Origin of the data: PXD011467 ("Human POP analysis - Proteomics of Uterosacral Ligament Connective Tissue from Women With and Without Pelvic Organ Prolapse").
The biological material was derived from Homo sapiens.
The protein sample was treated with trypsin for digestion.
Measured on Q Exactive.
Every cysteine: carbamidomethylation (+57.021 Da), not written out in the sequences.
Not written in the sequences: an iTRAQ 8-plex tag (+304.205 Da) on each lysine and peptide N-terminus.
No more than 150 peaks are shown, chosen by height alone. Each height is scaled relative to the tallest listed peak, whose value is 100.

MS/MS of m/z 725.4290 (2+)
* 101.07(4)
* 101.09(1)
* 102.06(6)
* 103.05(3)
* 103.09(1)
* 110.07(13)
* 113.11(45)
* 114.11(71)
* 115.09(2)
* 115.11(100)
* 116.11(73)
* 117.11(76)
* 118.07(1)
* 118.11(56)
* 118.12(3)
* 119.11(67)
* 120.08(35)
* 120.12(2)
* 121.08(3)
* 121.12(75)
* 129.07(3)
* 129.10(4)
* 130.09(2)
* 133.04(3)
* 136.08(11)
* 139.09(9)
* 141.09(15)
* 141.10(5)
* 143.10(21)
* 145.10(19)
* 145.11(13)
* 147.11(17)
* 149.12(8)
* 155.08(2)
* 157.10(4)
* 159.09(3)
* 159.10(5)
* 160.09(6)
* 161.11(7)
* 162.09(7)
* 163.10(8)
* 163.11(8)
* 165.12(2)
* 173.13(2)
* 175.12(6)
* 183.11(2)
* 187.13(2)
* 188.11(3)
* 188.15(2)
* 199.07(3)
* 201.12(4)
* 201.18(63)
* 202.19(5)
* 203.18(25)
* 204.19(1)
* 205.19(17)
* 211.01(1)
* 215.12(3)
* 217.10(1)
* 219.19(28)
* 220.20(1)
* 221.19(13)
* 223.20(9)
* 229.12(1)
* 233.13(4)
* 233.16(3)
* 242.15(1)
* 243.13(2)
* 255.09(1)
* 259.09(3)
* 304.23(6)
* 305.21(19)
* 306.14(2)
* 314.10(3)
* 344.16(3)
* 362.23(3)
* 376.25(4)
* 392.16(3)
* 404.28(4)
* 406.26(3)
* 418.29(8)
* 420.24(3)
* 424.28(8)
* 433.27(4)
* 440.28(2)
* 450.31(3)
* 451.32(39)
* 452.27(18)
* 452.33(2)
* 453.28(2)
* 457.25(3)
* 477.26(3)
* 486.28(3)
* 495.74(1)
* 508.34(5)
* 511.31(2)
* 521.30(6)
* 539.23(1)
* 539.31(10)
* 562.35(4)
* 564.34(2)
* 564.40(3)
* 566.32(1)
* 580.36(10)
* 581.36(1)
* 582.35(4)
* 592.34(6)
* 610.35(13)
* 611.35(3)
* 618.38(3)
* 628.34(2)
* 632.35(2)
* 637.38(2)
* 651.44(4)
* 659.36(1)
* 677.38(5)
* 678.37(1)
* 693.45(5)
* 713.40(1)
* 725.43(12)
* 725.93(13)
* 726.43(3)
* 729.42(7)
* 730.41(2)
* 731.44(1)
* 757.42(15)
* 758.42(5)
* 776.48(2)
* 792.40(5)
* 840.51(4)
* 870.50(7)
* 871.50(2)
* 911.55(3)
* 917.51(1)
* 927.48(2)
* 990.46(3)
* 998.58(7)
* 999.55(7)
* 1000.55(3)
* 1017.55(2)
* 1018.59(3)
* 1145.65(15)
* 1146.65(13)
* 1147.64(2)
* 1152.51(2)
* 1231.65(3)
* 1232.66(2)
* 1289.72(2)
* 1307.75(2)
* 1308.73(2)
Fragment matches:
* 451.32 = y1
* 580.36 = y2
* 693.45 = y3
* 840.51 = y4
* 911.55 = y5
* 998.58 = y6
* 539.31 = b2
* 610.35 = b3
* 757.42 = b4
* 870.50 = b5
* 999.55 = b6
* 562.35 = y2-H2O
* 521.30 = b2-H2O
* 592.34 = b3-H2O
* 424.28 = a1
* 511.31 = a2
* 582.35 = a3
* 729.42 = a4
* 725.43 = precursor^2+
* 306.14 = int SAF
* 102.06 = imm(E)
* 305.21 = whole tag
* 113.11 = reporter
* 114.11 = reporter
* 115.11 = reporter
* 116.11 = reporter
* 117.11 = reporter
* 118.11 = reporter
* 118.12 = reporter
* 119.11 = reporter
* 120.12 = reporter
* 121.12 = reporter
* 581.36 = y2 M+1
* 611.35 = b3 M+1
* 725.93 = precursor^2+ M+1
* 758.42 = b4 M+1
* 871.50 = b5 M+1
* 1000.55 = b6 M+1
Peptide: FSAFLEK, 0.99
Mods: only the fixed ones | Chemical formula: C55[13C]14H108N14[15N]2O17 | Mass error: -3.7 ppm | Backbone bonds with an ion: 6 of 6 | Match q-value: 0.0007 | From protein: Glycogen phosphorylase, brain form (PYGB, P11216) | Location: 546-552 | Stretches of unproven order: none